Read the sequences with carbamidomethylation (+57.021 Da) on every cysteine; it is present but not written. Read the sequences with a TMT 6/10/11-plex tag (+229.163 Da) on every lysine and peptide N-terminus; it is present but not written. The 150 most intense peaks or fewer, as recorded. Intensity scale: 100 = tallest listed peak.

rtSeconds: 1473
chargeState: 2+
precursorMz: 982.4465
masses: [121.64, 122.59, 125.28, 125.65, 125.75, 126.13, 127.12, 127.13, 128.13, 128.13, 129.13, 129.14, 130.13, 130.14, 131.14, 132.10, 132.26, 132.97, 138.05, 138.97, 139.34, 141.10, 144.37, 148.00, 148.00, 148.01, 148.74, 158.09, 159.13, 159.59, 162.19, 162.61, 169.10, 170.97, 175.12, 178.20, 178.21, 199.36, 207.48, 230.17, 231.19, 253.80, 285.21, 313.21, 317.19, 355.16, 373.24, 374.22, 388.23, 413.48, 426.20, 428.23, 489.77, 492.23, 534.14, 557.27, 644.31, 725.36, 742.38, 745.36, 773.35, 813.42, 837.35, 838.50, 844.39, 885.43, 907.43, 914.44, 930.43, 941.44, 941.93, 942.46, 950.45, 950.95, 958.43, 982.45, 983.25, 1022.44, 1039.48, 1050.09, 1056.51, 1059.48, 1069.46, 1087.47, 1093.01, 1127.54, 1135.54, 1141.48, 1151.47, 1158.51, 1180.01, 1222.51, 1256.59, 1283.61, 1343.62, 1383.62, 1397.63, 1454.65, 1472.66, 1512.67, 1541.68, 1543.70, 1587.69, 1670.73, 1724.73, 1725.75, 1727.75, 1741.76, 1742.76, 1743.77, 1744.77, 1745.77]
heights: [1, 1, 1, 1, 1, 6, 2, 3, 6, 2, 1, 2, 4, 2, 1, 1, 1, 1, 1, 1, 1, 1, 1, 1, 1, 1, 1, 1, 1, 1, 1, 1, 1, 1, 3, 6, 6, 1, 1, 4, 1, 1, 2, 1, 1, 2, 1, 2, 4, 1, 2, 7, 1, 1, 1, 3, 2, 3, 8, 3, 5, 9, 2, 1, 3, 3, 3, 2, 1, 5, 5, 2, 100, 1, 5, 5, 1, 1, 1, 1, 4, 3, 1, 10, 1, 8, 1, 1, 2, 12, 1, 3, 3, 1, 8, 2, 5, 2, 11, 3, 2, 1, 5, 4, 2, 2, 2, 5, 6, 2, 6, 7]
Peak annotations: 175.12 y1, 317.19 y3, 388.23 y4, 742.38 y8, 813.42 y9, 942.46 y10, 1056.51 y11, 1127.54 y12, 1256.59 y13, 1343.62 y14, 1472.66 y15, 1587.69 y16, 492.23 b2, 837.35 b5, 1022.44 b7, 1151.47 b8, 1222.51 b9, 158.09 y1-NH3, 725.36 y8-NH3, 1039.48 y11-NH3, 1454.65 y15-H2O, 428.23 b2-CH4SO, 557.27 b3-CH4SO, 644.31 b4-CH4SO, 773.35 b5-CH4SO, 844.39 b6-CH4SO, 958.43 b7-CH4SO, 1087.47 b8-CH4SO, 1158.51 b9-CH4SO, 1383.62 b12-CH4SO, 1512.67 b13-CH4SO, 950.45 precursor-CH4SO²⁺, 982.45 precursor²⁺, 355.16 internal-PAGE, 426.20 internal-PAGEA, 230.17 tag ion, 126.13 tag reporter, 127.12 tag reporter, 127.13 tag reporter, 128.13 tag reporter, 128.13 tag reporter, 129.13 tag reporter, 129.14 tag reporter, 130.13 tag reporter, 130.14 tag reporter, 131.14 tag reporter, 950.95 precursor-CH4SO²⁺+i
What it could be:
  M[+15.9949]DESEANEAPAGEAAAR (near certain, 99%)
Mods: oxidation on M1 | Chemical formula: C75[13C]4H127N22[15N]O33S | Theoretical neutral mass: 1962.8792 Da | Share of listed intensity explained: 70% | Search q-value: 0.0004 | Protein match: Oxidation resistance protein 1 (Oxr1, Q4KMM3) | Organism: Mus musculus | Precursor neutral mass: 1962.878 Da

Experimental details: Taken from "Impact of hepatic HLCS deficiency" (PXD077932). Organism of origin: Mus musculus. Conditions of this sample: run type: fraction series; material: liver; genotype: Hlcs floxed; time: 24 h fasted; tmt mix: eGFP-injected control and iCre-injected Hlcs liver knockout; fraction: 5. The proteins underwent trypsin digestion. Fragmentation by HCD; spectra measured on Orbitrap Fusion Lumos.